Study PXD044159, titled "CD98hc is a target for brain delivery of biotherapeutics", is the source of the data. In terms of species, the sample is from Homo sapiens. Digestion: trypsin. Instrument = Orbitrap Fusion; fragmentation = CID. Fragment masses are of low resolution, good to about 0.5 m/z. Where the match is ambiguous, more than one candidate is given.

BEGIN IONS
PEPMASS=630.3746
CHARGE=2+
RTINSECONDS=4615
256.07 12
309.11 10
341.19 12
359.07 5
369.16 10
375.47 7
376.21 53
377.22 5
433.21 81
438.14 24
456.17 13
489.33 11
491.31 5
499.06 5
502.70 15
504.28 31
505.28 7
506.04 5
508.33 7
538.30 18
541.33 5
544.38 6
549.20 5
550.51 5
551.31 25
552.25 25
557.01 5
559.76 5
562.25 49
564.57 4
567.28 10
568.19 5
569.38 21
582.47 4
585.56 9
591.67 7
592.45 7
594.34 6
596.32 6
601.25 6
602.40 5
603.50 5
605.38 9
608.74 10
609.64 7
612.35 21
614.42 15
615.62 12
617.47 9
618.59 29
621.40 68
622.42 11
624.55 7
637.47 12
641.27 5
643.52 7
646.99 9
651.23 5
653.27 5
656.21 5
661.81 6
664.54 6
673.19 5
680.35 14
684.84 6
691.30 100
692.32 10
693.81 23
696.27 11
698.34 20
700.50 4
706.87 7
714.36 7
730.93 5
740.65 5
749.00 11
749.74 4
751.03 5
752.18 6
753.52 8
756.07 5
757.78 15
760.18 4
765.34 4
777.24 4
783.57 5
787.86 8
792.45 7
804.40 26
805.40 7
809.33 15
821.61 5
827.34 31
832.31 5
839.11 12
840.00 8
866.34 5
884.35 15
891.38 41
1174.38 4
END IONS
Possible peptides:
* LAALSIEEGK[+229.1629] (confidence 99%)
Elemental formula: C53[13C]4H99N12[15N]O18; Bond coverage: 8 of 9; Source protein: Laminin subunit alpha-4 (LAMA4, Q16363); Position in protein: 286-295; Measured neutral mass: 1258.735 Da
Ions assigned: 691.30: y4; 433.21: y2; 621.40: p-H2O^2; 376.21: y1; 562.25: y3; 891.38: y6; 827.34: b8; 804.40: y5; 551.31: b6-H2O; 438.14: b5-H2O; 569.38: b6; 698.34: b7; 538.30: y8^2; 884.35: b9; 809.33: b8-H2O; 502.70: y7^2; 680.35: b7-H2O; 456.17: b5; 256.07: b3; 341.19: a4; 369.16: b4; 692.32: y4+i; 805.40: y5+i; 541.33: a6; 377.22: y1+i; 866.34: b9-H2O